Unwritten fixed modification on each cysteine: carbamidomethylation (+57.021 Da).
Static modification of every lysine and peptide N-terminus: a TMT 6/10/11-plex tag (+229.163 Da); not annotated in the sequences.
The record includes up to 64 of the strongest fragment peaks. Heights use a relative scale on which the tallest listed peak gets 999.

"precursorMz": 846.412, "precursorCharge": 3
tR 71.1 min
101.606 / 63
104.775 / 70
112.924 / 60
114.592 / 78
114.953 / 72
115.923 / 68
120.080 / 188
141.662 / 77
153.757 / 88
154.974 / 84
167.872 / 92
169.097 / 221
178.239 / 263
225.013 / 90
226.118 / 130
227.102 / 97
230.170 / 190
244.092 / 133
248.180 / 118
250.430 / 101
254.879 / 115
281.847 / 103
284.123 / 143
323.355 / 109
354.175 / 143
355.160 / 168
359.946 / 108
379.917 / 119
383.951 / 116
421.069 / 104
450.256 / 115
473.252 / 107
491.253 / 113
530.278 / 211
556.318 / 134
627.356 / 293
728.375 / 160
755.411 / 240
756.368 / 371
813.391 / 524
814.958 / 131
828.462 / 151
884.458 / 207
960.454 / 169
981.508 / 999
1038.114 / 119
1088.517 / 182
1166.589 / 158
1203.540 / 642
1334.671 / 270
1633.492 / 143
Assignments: imm F = 120.08, internal-PA = 169.10, internal-QP = 226.12, internal-PE = 227.10, cleaved tag = 230.17, internal-QD = 244.09, internal-GPE = 284.12, internal-PAGQ = 354.18, internal-QPE = 355.16, b3 = 473.25, y10 2+ = 491.25, b4 = 530.28, y6 = 556.32, y7 = 627.36, a6 = 728.38, y8 = 755.41, b6 = 756.37, b7 = 813.39, y9 = 884.46, b8 = 960.45, y10 = 981.51, b9 = 1088.52, y12 = 1166.59, b10 = 1203.54, y14 = 1334.67
Potential peptides: {"GEGGPEGFQDPAGQPEQAGGPGLR": "very high, 99%"}
PTMs: only the fixed ones; Chemical formula: C105[13C]4H166N31[15N]O38; Backbone bonds with an ion: 13 of 23; Taxon: Felis catus; Residues the ladder does not order: G1-G3, P5-E6, P11-A12, G13-Q14, G19-R24

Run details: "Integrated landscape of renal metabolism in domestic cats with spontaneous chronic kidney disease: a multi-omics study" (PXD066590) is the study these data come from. In terms of species, the sample is from Felis catus. The sample: material: kidney cortex. The enzyme used for digestion was trypsin. Spectrometer: Orbitrap Fusion Lumos.